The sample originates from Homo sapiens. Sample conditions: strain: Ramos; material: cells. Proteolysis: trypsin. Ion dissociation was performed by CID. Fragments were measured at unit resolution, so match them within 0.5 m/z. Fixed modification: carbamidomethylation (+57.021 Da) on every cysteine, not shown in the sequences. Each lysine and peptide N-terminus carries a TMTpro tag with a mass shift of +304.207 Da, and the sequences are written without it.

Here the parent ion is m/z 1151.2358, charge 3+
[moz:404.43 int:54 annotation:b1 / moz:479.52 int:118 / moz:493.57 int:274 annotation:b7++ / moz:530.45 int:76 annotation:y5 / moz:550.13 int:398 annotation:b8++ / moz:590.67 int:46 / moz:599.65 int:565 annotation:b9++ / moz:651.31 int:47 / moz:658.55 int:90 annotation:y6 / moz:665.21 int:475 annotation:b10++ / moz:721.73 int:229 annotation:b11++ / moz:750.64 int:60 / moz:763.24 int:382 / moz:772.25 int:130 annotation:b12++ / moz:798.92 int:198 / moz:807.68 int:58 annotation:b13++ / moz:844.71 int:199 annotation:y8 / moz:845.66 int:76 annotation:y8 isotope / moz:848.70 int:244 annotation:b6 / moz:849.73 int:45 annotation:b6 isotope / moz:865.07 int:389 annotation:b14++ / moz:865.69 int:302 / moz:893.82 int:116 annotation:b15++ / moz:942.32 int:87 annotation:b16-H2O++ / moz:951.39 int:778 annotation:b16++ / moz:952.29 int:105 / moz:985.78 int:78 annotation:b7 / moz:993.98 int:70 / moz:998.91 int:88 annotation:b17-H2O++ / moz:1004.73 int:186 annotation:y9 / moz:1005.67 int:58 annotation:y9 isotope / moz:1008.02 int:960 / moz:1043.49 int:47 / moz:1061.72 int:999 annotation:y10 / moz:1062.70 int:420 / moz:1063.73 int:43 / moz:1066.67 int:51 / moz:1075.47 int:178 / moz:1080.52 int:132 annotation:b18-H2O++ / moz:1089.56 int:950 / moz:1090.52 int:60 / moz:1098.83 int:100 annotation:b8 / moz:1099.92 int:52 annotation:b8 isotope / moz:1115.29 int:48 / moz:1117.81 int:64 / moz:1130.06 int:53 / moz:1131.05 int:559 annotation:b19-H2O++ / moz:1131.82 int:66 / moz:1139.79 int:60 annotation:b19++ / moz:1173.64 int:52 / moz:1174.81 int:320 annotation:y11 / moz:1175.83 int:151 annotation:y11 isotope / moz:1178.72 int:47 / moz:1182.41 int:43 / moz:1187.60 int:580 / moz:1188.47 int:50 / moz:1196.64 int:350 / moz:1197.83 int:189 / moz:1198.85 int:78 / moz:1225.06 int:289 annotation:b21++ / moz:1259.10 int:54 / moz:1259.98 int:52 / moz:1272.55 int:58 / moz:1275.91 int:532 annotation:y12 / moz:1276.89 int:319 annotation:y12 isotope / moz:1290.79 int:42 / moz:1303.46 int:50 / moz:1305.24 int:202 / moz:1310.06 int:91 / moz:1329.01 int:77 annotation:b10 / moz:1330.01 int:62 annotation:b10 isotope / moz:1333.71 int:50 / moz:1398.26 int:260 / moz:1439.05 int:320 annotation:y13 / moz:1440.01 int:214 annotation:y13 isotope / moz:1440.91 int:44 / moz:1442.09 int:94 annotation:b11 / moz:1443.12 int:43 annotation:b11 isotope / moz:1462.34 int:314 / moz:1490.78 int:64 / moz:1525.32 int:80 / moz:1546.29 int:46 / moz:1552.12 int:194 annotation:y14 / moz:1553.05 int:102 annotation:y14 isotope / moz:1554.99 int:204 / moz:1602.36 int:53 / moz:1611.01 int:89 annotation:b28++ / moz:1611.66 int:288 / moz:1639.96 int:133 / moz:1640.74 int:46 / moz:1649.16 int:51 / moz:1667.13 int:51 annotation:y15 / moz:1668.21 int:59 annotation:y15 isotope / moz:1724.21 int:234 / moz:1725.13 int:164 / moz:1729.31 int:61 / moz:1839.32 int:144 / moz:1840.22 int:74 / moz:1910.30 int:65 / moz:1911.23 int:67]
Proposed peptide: VASGNDHLVMLTADGDLYTLGCGEQGQLGR - 99%
Calculated mass: 3450.6832 Da; Precursor mass error: +0.7 ppm; Share of listed intensity explained: 52%; Bond coverage: 21 of 29; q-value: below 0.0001; Protein: Regulator of chromosome condensation (RCC1, P18754); Location: 177-206; Stretches of unproven order: A2-D6, G23-E24, G26-L28, G29-R30